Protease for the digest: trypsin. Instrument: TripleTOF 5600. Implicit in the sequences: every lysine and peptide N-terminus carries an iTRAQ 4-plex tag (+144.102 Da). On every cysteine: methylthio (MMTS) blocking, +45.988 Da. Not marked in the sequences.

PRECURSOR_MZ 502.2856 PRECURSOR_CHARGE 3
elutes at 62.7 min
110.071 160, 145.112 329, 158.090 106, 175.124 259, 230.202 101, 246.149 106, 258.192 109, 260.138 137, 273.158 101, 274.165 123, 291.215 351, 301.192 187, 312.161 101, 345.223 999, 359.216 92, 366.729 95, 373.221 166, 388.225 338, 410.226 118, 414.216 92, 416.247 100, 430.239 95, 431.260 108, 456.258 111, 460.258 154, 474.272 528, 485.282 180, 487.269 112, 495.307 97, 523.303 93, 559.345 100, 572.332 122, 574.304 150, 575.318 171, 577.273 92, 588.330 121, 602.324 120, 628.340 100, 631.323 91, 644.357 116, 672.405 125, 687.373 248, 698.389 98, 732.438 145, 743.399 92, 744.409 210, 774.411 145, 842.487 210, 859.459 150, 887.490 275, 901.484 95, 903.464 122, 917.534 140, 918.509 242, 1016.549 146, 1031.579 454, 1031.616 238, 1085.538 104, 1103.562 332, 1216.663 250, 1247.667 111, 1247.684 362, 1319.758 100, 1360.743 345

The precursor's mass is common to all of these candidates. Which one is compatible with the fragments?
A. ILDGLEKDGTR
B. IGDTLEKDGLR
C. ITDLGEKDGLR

It is C, ITDLGEKDGLR.

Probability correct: 0.99
Interpreted peaks: 345.223 -> y3; 474.272 -> b3; 1031.579 -> y8; 918.509 -> y7; 460.258 -> y4; 732.438 -> y5; 1247.667 -> y10; 456.258 -> b3-H2O; 258.192 -> b1; 158.090 -> y1-NH3; 230.202 -> a1; 366.729 -> y5^2; 901.484 -> y7-NH3; 523.303 -> b7^2